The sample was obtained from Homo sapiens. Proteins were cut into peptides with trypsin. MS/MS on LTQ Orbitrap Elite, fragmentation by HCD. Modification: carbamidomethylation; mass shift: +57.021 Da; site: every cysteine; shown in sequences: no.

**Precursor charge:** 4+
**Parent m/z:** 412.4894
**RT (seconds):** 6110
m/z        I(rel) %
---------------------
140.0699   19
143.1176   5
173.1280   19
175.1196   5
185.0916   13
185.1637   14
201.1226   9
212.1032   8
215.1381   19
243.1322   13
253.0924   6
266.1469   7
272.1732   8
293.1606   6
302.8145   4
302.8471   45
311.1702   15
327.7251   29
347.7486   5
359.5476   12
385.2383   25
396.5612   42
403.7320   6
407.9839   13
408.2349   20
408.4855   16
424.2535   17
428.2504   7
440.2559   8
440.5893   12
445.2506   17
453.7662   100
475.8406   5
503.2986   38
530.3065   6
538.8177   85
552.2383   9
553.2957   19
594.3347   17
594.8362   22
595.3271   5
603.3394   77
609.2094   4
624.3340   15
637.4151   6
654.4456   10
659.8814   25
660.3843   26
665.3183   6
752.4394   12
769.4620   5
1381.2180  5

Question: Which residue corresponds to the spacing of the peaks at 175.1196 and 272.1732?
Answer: Here the gap is 97.0536, a match for proline (P) with its residue mass of 97.0528.

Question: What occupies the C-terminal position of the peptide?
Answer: Arginine (R).

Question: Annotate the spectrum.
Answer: y1 (175.1196) | y2 (272.1732) | y5 (654.4456) | y5^2 (327.7251) | y6 (769.4620) | y6^2 (385.2383) | y7^2 (453.7662) | y7^3 (302.8471) | y8^2 (503.2986) | y9^2 (538.8177) | y9^3 (359.5476) | y10^2 (603.3394) | y11^2 (659.8814) | y11^3 (440.2559) | y5-NH3 (637.4151) | y6-NH3 (752.4394) | y7-NH3^2 (445.2506) | y9-NH3^2 (530.3065) | y10-H2O^2 (594.3347) | y10-NH3^2 (594.8362) | b2-H2O (212.1032) | b3-H2O (311.1702) | b4-H2O (424.2535) | b5-H2O (553.2957) | b6-H2O (624.3340) | p-H2O^4 (407.9839) | p-NH3^4 (408.2349) | internal TV-CO (173.1280) | internal TV (201.1226) | internal LE-CO (215.1381) | internal LE (243.1322) | internal HD (253.0924) | p-NH3^4 13C (408.4855) | y11^3 13C (440.5893) | y11^2 13C (660.3843)

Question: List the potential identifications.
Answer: QTVLEAVHDLLRPR - 0.99

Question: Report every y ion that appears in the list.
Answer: y1, y2, y5, y6, y7, y8, y9, y10 and y11.

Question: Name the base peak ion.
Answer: The peak at m/z 453.7662 is y7^2: the last 7 residues (HDLLRPR), charge 2+.

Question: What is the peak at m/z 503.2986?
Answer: Identity of m/z 503.2986: y8^2 - the last 8 residues (VHDLLRPR), charge 2+.

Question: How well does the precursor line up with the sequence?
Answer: By calculation the m/z is 412.4889, which means an error of +1.3 ppm.